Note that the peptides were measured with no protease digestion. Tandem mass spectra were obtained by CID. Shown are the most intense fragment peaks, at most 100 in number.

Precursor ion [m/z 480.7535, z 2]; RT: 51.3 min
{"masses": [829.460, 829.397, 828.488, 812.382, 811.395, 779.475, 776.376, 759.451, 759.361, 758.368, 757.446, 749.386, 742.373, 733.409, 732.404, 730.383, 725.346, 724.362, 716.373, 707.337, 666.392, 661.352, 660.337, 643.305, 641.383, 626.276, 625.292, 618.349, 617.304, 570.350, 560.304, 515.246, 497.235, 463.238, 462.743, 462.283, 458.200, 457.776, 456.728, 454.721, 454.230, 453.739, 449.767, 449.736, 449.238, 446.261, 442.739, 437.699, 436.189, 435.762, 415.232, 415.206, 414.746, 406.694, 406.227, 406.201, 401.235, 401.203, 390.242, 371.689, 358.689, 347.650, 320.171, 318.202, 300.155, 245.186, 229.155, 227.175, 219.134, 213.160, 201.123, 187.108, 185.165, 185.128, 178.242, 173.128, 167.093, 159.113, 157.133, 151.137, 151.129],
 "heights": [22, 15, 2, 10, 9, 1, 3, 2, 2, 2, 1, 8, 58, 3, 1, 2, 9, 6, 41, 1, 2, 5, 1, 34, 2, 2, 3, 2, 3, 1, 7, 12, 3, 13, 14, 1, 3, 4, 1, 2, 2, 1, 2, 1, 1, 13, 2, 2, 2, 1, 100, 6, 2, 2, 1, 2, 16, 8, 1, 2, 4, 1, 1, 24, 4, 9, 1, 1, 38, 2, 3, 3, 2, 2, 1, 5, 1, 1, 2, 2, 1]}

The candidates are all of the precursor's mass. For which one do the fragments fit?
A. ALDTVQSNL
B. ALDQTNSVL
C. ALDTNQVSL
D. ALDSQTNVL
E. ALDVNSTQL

C, ALDTNQVSL. How many b and y ions does each candidate match? 7 for A, 7 for B, 13 for C, 7 for D and 5 for E.

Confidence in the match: firm, 99%
Assigned peaks: 157.133: a2, 159.113: internal-VS-CO, 185.128: b2, 187.108: internal-VS, 201.123: y2-H2O, 219.134: y2, 300.155: b3, 318.202: y3, 401.203: b4, 446.261: y4, 497.235: b5-H2O, 515.246: b5, 560.304: y5, 625.292: b6-H2O, 626.276: b6-NH3, 643.305: b6, 661.352: y6, 724.362: b7-H2O, 725.346: b7-NH3, 742.373: b7, 758.368: y7-H2O, 776.376: y7, 811.395: b8-H2O, 812.382: b8-NH3, 829.397: b8
Likely also present: YRAPEVLL, 2+, precursor 480.78. Ions: 245.186: y2, 320.171: b2, 570.350: y5, 617.304: b5, 641.383: y6, 716.373: b6, 829.460: b7